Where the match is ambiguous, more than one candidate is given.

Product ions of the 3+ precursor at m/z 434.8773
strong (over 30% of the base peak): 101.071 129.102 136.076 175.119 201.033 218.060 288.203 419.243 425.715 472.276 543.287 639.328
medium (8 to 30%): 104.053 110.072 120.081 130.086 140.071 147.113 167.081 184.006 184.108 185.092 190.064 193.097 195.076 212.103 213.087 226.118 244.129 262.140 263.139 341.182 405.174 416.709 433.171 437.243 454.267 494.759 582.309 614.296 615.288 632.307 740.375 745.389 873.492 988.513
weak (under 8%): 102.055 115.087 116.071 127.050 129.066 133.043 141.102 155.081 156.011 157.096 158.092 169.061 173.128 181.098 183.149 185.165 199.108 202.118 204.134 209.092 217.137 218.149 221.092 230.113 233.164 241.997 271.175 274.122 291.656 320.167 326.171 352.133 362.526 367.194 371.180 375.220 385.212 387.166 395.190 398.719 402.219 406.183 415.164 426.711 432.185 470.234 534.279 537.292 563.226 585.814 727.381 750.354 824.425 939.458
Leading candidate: GC[Carbamidomethyl]PDKLC[Carbamidomethyl]PLDK (secure, 99%)
Mods: carbamidomethylation on C2 and carbamidomethylation on C7
Chemical formula: C54H91N15O18S2
Theoretical neutral mass: 1301.6108 Da
Bond coverage: 9 of 10
Protein match: Lysophosphatidic acid phosphatase type 6 (Acp6, Q8BP40)
Order not fixed by the main ion series: G1-C2
Annotation:
129.102	y1-H2O
130.086	y1-NH3
133.043	C(cam) immonium
147.113	y1
190.064	a2
218.060	b2
244.129	y2-H2O
262.140	y2
326.171	int PLD
341.182	int PDK
362.526	y9^3
375.220	y3
402.219	int KLC[Carbamidomethyl]
437.243	y7^2
454.267	y4-H2O
472.276	y4
494.759	y8^2
534.279	y9-H2O^2
543.287	y9^2
614.296	y5-H2O
632.307	y5
727.381	y6-H2O
745.389	y6
873.492	y7
988.513	y8
Likely co-fragmented peptide: QTGYMLR, charge 2, m/z 434.72; its peaks: y1 175.119, b2 230.113, y2 288.203, y3 419.243, y4 582.309, y5 639.328, y6 740.375

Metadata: The sample derives from Mus musculus. Sample conditions: genotype: wild type; material: kidney; extract: integral membrane fraction (carbonate-extracted); time: adult. Proteolysis: trypsin.